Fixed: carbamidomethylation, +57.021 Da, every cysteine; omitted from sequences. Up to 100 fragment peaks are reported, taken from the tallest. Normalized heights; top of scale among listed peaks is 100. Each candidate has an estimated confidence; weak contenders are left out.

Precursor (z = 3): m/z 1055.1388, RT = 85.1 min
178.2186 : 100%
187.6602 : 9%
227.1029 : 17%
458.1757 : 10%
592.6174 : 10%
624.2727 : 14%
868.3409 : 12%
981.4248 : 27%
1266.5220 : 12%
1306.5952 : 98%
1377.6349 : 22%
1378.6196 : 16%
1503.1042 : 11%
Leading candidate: DGATMK[GG]TFCGTPEYLAPEVLEDNDYGR, 0.60
Measured neutral mass: 3162.395 Da
Marked peaks: 624.2727 is y5; 868.3409 is y7; 981.4248 is y8; 1306.5952 is y11; 1377.6349 is y12; 1266.5220 is b11-H2O; 227.1029 is int PE

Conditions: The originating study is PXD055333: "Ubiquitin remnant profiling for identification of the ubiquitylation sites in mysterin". The sample is from Homo sapiens. Conditions of this sample: strain: HEK293T; material: cells; extract: K-ε-GG ubiquitin remnant peptide enrichment. enzyme=trypsin. Acquisition details: instrument Orbitrap Fusion Lumos, fragmentation HCD.